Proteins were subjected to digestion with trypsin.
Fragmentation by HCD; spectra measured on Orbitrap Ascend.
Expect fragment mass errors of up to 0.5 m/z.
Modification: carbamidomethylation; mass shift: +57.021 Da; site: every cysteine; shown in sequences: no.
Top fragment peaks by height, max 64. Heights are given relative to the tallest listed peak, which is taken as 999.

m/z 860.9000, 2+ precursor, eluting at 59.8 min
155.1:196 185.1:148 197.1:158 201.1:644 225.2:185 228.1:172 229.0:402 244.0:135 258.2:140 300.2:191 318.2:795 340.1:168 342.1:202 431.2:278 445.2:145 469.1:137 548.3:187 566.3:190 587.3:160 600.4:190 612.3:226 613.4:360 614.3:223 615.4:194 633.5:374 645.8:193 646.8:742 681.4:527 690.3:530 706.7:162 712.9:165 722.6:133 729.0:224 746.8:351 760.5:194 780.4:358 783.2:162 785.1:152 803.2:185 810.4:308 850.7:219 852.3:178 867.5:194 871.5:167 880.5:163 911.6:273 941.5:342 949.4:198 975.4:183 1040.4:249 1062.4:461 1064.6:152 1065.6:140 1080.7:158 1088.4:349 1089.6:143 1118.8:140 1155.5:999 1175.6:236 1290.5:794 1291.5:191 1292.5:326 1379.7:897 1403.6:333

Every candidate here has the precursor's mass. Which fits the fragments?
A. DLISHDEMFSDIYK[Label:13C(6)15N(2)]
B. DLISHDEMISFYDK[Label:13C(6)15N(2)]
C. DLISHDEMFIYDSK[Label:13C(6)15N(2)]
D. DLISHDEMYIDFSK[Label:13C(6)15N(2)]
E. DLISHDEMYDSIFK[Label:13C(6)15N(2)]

Answer: A, DLISHDEMFSDIYK[Label:13C(6)15N(2)]. For the b and y ions, the match counts are 25 for A, 17 for B, 19 for C, 17 for D and 17 for E.

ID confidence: confident
Peak annotations: 155.1 [y1]; 201.1 [a2]; 229.0 [b2]; 300.2 [y2-H2O]; 318.2 [y2]; 342.1 [b3]; 431.2 [y3]; 548.3 [b5-H2O]; 566.3 [b5]; 633.5 [y5]; 645.8 [b11²⁺]; 646.8 [y10²⁺]; 681.4 [b6]; 690.3 [y11²⁺]; 746.8 [y12²⁺]; 780.4 [y6]; 810.4 [b7]; 911.6 [y7]; 941.5 [b8]; 1040.4 [y8]; 1088.4 [b9]; 1089.6 [b9 iso1]; 1155.5 [y9]; 1175.6 [b10]; 1290.5 [b11]; 1291.5 [b11 iso1]; 1292.5 [y10]; 1379.7 [y11]; 1403.6 [b12]